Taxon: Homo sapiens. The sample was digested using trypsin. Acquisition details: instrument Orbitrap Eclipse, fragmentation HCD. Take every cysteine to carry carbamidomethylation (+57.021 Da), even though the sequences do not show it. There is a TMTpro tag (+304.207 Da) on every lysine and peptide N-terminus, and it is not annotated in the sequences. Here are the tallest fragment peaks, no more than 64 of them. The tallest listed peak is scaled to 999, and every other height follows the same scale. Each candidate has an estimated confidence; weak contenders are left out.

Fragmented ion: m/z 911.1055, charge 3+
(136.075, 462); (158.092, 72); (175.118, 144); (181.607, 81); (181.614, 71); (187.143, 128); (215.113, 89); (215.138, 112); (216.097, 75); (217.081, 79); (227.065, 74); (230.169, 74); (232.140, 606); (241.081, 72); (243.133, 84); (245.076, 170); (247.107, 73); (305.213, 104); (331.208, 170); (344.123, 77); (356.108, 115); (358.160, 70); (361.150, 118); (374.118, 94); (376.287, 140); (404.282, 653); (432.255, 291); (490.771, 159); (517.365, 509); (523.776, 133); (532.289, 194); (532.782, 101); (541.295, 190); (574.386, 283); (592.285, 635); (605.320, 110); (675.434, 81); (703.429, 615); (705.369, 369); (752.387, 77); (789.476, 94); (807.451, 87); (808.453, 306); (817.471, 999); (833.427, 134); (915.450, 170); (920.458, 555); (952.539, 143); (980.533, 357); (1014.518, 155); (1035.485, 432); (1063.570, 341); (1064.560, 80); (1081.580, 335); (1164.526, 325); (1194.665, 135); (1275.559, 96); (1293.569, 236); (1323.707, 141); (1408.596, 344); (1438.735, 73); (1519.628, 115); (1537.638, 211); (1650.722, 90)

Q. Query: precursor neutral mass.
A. The m/z less the proton mass (1.00728), all multiplied by 3, is 2730.295 Da.

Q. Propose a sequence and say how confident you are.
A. VLGENYTLEDEEDSQICTVGR
Certainty: high, 99%

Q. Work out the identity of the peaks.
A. b5 = 817.47; b1 = 404.28; y5 = 592.29; b4 = 703.43; y2 = 232.14; y8 = 920.46; b2 = 517.37; immonium Y = 136.08; y9 = 1035.49; y6 = 705.37; b6 = 980.53; y12 = 1408.60; b7-H2O = 1063.57; b7 = 1081.58; y10 = 1164.53; y4 = 432.26; b3 = 574.39; y11 = 1293.57; y13 = 1537.64; y3 = 331.21; ED internal = 245.08; y1 = 175.12; a6 = 952.54; b9 = 1323.71; a1 = 376.29; b8 = 1194.67; y7 = 833.43; TL-CO internal = 187.14; CTV internal = 361.15; EDE-H2O internal = 356.11; y13-H2O = 1519.63; TL internal = 215.14; cleaved tag = 305.21; y11-H2O = 1275.56; a5 = 789.48; EDE internal = 374.12; y14 = 1650.72; y2-NH3 = 215.11; LE internal = 243.13; a4 = 675.43; b7-NH3 = 1064.56; ED-CO internal = 217.08; SQ internal = 216.10; ED-H2O internal = 227.07; b10 = 1438.74; y1-NH3 = 158.09; LED internal = 358.16

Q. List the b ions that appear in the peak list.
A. b1, b2, b3, b4, b5, b6, b7, b8, b9 and b10.

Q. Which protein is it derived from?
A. 116 kDa U5 small nuclear ribonucleoprotein component (EFTUD2, Q15029), residues 509 to 529.